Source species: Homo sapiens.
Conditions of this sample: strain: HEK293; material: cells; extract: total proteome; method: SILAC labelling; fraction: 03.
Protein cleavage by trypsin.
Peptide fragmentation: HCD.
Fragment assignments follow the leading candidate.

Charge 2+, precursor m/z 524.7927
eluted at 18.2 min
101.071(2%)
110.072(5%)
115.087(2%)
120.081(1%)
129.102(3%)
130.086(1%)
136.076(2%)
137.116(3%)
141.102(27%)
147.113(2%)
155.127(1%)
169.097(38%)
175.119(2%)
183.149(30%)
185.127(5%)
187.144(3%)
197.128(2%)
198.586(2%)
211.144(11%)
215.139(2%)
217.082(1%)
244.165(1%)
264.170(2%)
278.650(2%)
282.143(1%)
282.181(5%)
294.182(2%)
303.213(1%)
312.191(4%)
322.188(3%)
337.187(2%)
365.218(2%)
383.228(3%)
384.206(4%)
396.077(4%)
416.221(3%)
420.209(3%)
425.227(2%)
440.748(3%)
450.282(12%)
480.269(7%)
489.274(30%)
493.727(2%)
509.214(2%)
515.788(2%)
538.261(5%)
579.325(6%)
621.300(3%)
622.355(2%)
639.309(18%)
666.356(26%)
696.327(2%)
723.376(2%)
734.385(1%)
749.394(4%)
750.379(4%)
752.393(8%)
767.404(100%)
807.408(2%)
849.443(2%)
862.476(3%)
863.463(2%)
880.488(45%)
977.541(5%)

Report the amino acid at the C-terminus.
Lysine (K)

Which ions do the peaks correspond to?
| m/z | ion |
|---|---|
| 120.08 | immonium F |
| 129.10 | y1-H2O |
| 130.09 | y1-NH3 |
| 141.10 | a2 |
| 147.11 | y1 |
| 169.10 | b2 |
| 183.15 | int(PI-CO) |
| 187.14 | int(IT-CO) |
| 197.13 | int(IT-H2O) |
| 211.14 | int(PI) |
| 215.14 | int(IT) |
| 217.08 | int(SE) |
| 264.17 | b3-H2O |
| 282.18 | b3 |
| 294.18 | int(PIT-H2O) |
| 303.21 | y2 |
| 312.19 | int(PIT) |
| 365.22 | b4-H2O |
| 383.23 | b4 |
| 384.21 | y6²⁺ |
| 440.75 | y7²⁺ |
| 450.28 | y3 |
| 480.27 | y8-H2O²⁺ |
| 489.27 | y8²⁺ |
| 515.79 | precursor-H2O²⁺ |
| 579.33 | y4 |
| 666.36 | y5 |
| 749.39 | y6-H2O |
| 750.38 | y6-NH3 |
| 767.40 | y6 |
| 862.48 | y7-H2O |
| 863.46 | y7-NH3 |
| 880.49 | y7 |
| 977.54 | y8 |

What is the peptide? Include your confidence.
{"APITSEFRK": "99%"}

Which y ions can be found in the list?
y1, y2, y3, y4, y5, y6, y7 and y8.

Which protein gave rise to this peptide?
AMMECR1-like protein (AMMECR1L, Q6DCA0), residues 260 to 268.

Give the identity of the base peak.
For m/z 767.404, the assignment is y6: the last 6 residues (TSEFRK), charge 1+.